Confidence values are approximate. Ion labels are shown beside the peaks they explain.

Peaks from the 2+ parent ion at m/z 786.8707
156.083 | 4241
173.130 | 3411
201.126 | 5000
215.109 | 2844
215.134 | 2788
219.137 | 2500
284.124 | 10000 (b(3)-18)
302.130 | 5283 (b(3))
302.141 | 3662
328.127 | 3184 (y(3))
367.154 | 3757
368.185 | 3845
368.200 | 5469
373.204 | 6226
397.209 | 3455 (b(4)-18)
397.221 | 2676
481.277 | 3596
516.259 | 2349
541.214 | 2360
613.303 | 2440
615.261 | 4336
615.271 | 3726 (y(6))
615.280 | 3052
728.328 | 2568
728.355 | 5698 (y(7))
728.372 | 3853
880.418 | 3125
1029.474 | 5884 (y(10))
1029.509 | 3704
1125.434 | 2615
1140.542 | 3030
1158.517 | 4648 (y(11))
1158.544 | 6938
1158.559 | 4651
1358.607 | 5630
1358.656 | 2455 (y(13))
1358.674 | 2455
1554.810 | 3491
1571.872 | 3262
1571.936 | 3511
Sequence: DVSIEDSVISLSGDH
ID confidence: 0.99
Elemental formula: C65H105N17O28; Error: -3.0 ppm; Cleavages seen: 7 of 14; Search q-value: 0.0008; Observed mass: 1571.727 Da

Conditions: The sample comes from Homo sapiens. Conditions of this sample: run type: fraction series; strain: IHW09052; material: HLA-homozygous B lymphoblastoid cells; medium: RPMI with 15% fetal bovine serum and sodium pyruvate; extract: HLA-DQ-bound peptides (SPVL3 antibody affinity eluate); fraction: RP-HPLC fraction 22. The peptides were not produced by a protease digestion step. The instrument in this experiment was TripleTOF 5600.